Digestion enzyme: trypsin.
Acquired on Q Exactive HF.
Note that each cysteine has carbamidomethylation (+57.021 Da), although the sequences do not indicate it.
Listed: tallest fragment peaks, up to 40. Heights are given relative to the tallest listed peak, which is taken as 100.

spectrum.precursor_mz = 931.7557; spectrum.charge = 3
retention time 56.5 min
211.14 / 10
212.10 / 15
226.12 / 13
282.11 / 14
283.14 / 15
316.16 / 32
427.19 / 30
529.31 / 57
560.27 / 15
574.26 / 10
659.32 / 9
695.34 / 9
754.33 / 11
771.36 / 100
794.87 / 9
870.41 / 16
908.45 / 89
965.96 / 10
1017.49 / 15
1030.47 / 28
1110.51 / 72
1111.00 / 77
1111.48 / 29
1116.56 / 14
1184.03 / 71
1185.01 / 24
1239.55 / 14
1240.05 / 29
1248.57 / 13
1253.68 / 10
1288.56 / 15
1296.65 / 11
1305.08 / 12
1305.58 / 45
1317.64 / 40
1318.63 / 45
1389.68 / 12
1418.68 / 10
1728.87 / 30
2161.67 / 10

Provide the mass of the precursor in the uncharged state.
Applying (m/z − 1.00728) × 3 yields 2792.245 Da.

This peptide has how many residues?
The peptide has 23 residues.

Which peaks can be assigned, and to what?
| m/z | ion |
|---|---|
| 560.27 | y4 |
| 771.36 | y6 |
| 870.41 | y7 |
| 1017.49 | y8 |
| 1116.56 | y9 |
| 1728.87 | y14 |
| 908.45 | y15^2+ |
| 965.96 | y16^2+ |
| 1030.47 | y17^2+ |
| 1110.51 | y18^2+ |
| 1184.03 | y19^2+ |
| 1305.08 | y21^2+ |
| 427.19 | b4 |
| 574.26 | b5 |
| 754.33 | y6-NH3 |
| 1239.55 | y20-NH3^2+ |
| 282.11 | b3-NH3 |
| 212.10 | internal PN |
| 226.12 | internal PQ |
| 1240.05 | y20-NH3^2+ isotope |

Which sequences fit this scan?
SPNQFCEDSNINRDVFVPNPQCR, 99%